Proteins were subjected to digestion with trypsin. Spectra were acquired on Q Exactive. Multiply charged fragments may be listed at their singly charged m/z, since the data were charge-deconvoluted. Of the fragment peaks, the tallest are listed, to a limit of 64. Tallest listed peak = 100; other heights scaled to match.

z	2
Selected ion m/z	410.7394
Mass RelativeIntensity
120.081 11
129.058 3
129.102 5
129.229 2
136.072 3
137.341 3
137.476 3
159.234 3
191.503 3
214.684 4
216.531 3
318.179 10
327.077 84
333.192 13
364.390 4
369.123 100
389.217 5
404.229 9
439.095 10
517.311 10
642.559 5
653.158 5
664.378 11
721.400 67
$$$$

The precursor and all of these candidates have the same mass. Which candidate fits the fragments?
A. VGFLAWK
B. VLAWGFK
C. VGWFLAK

Final answer: A, VGFLAWK. Matched b and y ions by option: 5 for A, 1 for B and 2 for C.

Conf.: firm
Fragment assignments:
m/z 120.081: imm. F
m/z 129.102: a2
m/z 318.179: GFL internal
m/z 333.192: y2
m/z 389.217: GFLA internal
m/z 404.229: y3
m/z 517.311: y4
m/z 664.378: y5
m/z 721.400: y6